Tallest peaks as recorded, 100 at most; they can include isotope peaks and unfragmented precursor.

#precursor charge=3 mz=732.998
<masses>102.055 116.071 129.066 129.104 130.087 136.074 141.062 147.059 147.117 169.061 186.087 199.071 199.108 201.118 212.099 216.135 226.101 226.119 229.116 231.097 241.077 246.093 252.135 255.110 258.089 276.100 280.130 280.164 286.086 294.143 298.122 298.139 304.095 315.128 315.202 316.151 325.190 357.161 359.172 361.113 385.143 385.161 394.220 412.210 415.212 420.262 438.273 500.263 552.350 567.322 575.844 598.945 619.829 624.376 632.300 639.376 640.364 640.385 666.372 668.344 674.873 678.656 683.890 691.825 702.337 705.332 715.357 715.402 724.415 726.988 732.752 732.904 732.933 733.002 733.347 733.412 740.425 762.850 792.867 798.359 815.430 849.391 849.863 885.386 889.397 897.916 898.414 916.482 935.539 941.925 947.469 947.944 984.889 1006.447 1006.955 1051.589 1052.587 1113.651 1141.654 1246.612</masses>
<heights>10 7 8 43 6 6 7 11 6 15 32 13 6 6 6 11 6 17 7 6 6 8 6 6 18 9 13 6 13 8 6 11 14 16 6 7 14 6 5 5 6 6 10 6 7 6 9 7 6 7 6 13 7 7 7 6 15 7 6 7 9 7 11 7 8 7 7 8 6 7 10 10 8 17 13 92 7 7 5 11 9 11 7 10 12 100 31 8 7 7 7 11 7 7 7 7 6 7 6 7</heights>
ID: GQELC(pam)ADYSENTFTEYKK - 0.75; something else - 0.25
Precursor neutral mass: 2195.972 Da
Assigned peaks: 102.06: imm(E) | 129.10: y1-H2O | 130.09: y1-NH3 | 136.07: imm(Y) | 169.06: b2-NH3 | 186.09: b2 | 315.13: b3 | 420.26: y3-H2O | 438.27: y3 | 567.32: y4 | 705.33: y11++ | 726.99: parent-H2O+++ | 762.85: y12++ | 798.36: y13++ | 815.43: y6 | 885.39: y14++ | 916.48: y7 | 941.93: y15++ | 1006.45: y16++ | 1006.96: y16++ iso1 | 1246.61: y10

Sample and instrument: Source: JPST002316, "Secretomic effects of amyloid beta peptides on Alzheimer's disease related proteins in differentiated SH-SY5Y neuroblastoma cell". The origin of the sample is Homo sapiens. Culture medium proteins acetone-precipitated, reduced (DTT), alkylated (iodoacetamide), trypsin digested; nanoLC (Ultimate3000) coupled to ZenoTOF 7600, DDA top 50, MaxQuant label-free quantification. Recorded for this sample: strain: SH-SY5Y; material: culture medium (secretome); treatment: none; medium: DMEM with 10% FBS; method: nanoLC ZenoTOF 7600 DDA. The enzyme used for digestion was trypsin. Fragmentation mode: HCD.